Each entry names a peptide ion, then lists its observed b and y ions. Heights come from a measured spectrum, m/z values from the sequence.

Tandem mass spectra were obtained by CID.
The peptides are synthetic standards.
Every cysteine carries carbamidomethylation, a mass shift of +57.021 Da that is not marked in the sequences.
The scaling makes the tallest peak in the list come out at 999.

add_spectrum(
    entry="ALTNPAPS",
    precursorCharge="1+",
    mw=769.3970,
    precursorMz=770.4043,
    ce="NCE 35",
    ions=[
    (371.193, 350, "y(4)"),
    (400.219, 40, "b(4)"),
    (485.235, 70, "y(5)"),
    (497.272, 40, "b(5)"),
    (568.309, 999, "b(6)"),
    (586.283, 60, "y(6)"),
    (665.362, 50, "b(7)")
]
)

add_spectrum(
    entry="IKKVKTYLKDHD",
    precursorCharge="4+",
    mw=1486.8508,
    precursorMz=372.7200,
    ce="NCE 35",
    ions=[
    (134.045, 30, "y(1)"),
    (242.186, 20, "b(2)"),
    (257.616, 10, "y(4)^2"),
    (271.104, 20, "y(2)"),
    (299.226, 20, "b(5)^2"),
    (340.510, 40, "y(8)^3"),
    (386.131, 60, "y(3)"),
    (395.690, 10, "y(6)^2"),
    (406.592, 10, "b(10)^3"),
    (416.231, 200, "y(10)^3"),
    (431.281, 40, "b(7)^2"),
    (446.214, 100, "y(7)^2"),
    (452.278, 200, "b(11)^3"),
    (458.930, 999, "y(11)^3"),
    (469.350, 10, "b(4)"),
    (487.823, 30, "b(8)^2"),
    (510.261, 30, "y(8)^2"),
    (514.226, 50, "y(4)"),
    (559.796, 60, "y(9)^2"),
    (623.843, 100, "y(10)^2"),
    (627.310, 20, "y(5)")
]
)

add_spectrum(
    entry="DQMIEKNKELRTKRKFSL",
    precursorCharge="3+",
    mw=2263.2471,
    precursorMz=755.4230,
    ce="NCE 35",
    ions=[
    (244.093, 136, "b(2)"),
    (375.133, 106, "b(3)"),
    (488.217, 30, "b(4)"),
    (494.297, 15, "y(4)"),
    (518.325, 76, "y(8)^2"),
    (574.867, 818, "y(9)^2"),
    (617.260, 45, "b(5)"),
    (639.388, 91, "y(10)^2"),
    (650.398, 30, "y(5)"),
    (693.364, 45, "b(11)^2"),
    (703.436, 121, "y(11)^2"),
    (743.888, 151, "b(12)^2"),
    (745.355, 106, "b(6)"),
    (760.457, 76, "y(12)^2"),
    (824.504, 515, "y(13)^2"),
    (879.541, 121, "y(7)"),
    (885.986, 45, "b(14)^2"),
    (889.026, 999, "y(14)^2"),
    (945.568, 954, "y(15)^2"),
    (950.033, 76, "b(15)^2"),
    (987.493, 15, "b(8)"),
    (1011.088, 787, "y(16)^2"),
    (1067.083, 15, "b(17)^2"),
    (1116.535, 91, "b(9)")
]
)

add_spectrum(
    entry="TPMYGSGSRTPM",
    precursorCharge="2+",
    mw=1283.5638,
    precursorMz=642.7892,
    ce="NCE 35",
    ions=[
    (199.108, 40, "b(2)"),
    (247.111, 310, "y(2)"),
    (330.148, 140, "b(3)"),
    (348.159, 70, "y(3)"),
    (368.176, 20, "y(7)^2"),
    (396.687, 100, "y(8)^2"),
    (469.213, 50, "b(9)^2"),
    (478.219, 120, "y(9)^2"),
    (493.212, 260, "b(4)"),
    (504.260, 80, "y(4)"),
    (519.737, 130, "b(10)^2"),
    (543.739, 220, "y(10)^2"),
    (550.233, 140, "b(5)"),
    (568.264, 150, "b(11)^2"),
    (591.292, 130, "y(5)"),
    (592.265, 360, "y(11)^2"),
    (648.313, 110, "y(6)"),
    (694.286, 10, "b(7)"),
    (735.345, 210, "y(7)"),
    (781.319, 20, "b(8)"),
    (792.367, 999, "y(8)"),
    (937.420, 170, "b(9)"),
    (955.430, 500, "y(9)"),
    (1038.467, 380, "b(10)"),
    (1086.471, 140, "y(10)"),
    (1183.523, 10, "y(11)")
]
)

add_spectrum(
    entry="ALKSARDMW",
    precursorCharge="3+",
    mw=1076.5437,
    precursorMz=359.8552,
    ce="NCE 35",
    ions=[
    (157.115, 70, "b(3)^2"),
    (185.128, 70, "b(2)"),
    (205.097, 230, "y(1)"),
    (314.200, 10, "b(6)^2"),
    (336.138, 20, "y(2)"),
    (371.714, 70, "b(7)^2"),
    (437.234, 999, "b(8)^2"),
    (447.219, 160, "y(7)^2"),
    (503.761, 50, "y(8)^2")
]
)

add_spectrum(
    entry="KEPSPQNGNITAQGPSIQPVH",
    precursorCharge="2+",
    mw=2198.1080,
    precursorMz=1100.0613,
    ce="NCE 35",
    ions=[
    (352.198, 270, "y(3)"),
    (355.198, 10, "b(3)"),
    (442.230, 60, "b(4)"),
    (480.257, 70, "y(4)"),
    (593.341, 50, "y(5)"),
    (624.341, 40, "y(12)^2"),
    (667.341, 30, "b(6)"),
    (680.373, 40, "y(6)"),
    (760.379, 20, "b(15)^2"),
    (766.894, 20, "y(15)^2"),
    (777.425, 260, "y(7)"),
    (781.384, 70, "b(7)"),
    (834.447, 669, "y(8)"),
    (838.405, 30, "b(8)"),
    (860.437, 40, "b(17)^2"),
    (879.450, 470, "y(17)^2"),
    (922.966, 20, "y(18)^2"),
    (924.466, 120, "b(18)^2"),
    (952.448, 80, "b(9)"),
    (962.505, 340, "y(9)"),
    (971.492, 999, "y(19)^2"),
    (1022.527, 330, "b(20)^2"),
    (1033.542, 350, "y(10)"),
    (1036.014, 160, "y(20)^2"),
    (1065.532, 250, "b(10)"),
    (1134.590, 480, "y(11)"),
    (1166.580, 150, "b(11)"),
    (1237.617, 250, "b(12)"),
    (1247.674, 150, "y(12)"),
    (1361.717, 70, "y(13)"),
    (1365.676, 470, "b(13)"),
    (1418.739, 230, "y(14)"),
    (1422.697, 160, "b(14)"),
    (1519.750, 20, "b(15)"),
    (1532.782, 120, "y(15)"),
    (1606.782, 30, "b(16)"),
    (1719.866, 350, "b(17)"),
    (1757.893, 190, "y(17)"),
    (1844.925, 10, "y(18)"),
    (1847.925, 649, "b(18)"),
    (1941.978, 30, "y(19)")
]
)

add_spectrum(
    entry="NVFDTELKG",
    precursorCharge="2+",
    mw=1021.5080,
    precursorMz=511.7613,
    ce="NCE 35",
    ions=[
    (204.134, 20, "y(2)"),
    (214.119, 240, "b(2)"),
    (317.218, 30, "y(3)"),
    (361.187, 60, "b(3)"),
    (454.740, 20, "y(8)^2"),
    (474.245, 140, "b(8)^2"),
    (476.214, 20, "b(4)"),
    (547.309, 10, "y(5)"),
    (662.336, 90, "y(6)"),
    (706.304, 20, "b(6)"),
    (809.404, 999, "y(7)"),
    (819.388, 90, "b(7)")
]
)

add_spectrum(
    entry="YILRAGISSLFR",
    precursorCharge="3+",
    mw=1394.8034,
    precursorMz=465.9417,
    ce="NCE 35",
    ions=[
    (175.119, 30, "y(1)"),
    (261.655, 10, "y(4)^2"),
    (273.674, 10, "b(4)^2"),
    (277.155, 120, "b(2)"),
    (305.171, 60, "y(5)^2"),
    (322.187, 60, "y(2)"),
    (337.703, 30, "b(6)^2"),
    (361.713, 10, "y(6)^2"),
    (390.239, 30, "b(3)"),
    (394.245, 80, "b(7)^2"),
    (425.743, 20, "y(8)^2"),
    (435.271, 80, "y(3)"),
    (437.761, 120, "b(8)^2"),
    (481.277, 20, "b(9)^2"),
    (503.793, 60, "y(9)^2"),
    (522.303, 80, "y(4)"),
    (537.819, 30, "b(10)^2"),
    (546.340, 10, "b(4)"),
    (560.335, 999, "y(10)^2"),
    (609.336, 150, "y(5)"),
    (611.353, 20, "b(11)^2"),
    (616.877, 130, "y(11)^2"),
    (617.377, 90, "b(5)"),
    (674.398, 60, "b(6)"),
    (787.482, 60, "b(7)")
]
)

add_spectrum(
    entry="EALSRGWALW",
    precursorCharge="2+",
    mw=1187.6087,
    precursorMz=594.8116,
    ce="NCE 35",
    ions=[
    (201.087, 70, "b(2)"),
    (205.097, 769, "y(1)"),
    (307.666, 30, "b(6)^2"),
    (314.171, 40, "b(3)"),
    (318.181, 380, "y(2)"),
    (389.218, 190, "y(3)"),
    (394.714, 30, "y(6)^2"),
    (400.706, 50, "b(7)^2"),
    (436.225, 90, "b(8)^2"),
    (438.230, 40, "y(7)^2"),
    (492.767, 500, "b(9)^2"),
    (494.772, 150, "y(8)^2"),
    (530.290, 100, "y(9)^2"),
    (557.304, 150, "b(5)"),
    (575.298, 80, "y(4)"),
    (614.326, 50, "b(6)"),
    (632.319, 60, "y(5)"),
    (788.420, 90, "y(6)"),
    (800.405, 360, "b(7)"),
    (871.442, 400, "b(8)"),
    (875.452, 100, "y(7)"),
    (984.526, 999, "b(9)"),
    (988.536, 70, "y(8)")
]
)

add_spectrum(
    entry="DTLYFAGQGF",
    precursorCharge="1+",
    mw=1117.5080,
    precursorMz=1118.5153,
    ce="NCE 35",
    ions=[
    (351.166, 10, "y(3)"),
    (479.225, 120, "y(5)"),
    (493.229, 50, "b(4)"),
    (626.293, 280, "y(6)"),
    (640.298, 160, "b(5)"),
    (711.335, 539, "b(6)"),
    (768.356, 250, "b(7)"),
    (789.357, 240, "y(7)"),
    (896.415, 999, "b(8)"),
    (902.441, 90, "y(8)"),
    (953.436, 619, "b(9)"),
    (1003.488, 10, "y(9)")
]
)

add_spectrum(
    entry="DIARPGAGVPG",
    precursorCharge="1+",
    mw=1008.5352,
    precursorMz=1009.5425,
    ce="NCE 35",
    ions=[
    (456.257, 60, "b(4)"),
    (554.293, 50, "y(7)"),
    (610.331, 10, "b(6)"),
    (710.394, 50, "y(8)"),
    (738.389, 20, "b(8)"),
    (781.432, 50, "y(9)"),
    (837.458, 90, "b(9)"),
    (894.516, 999, "y(10)"),
    (934.510, 40, "b(10)")
]
)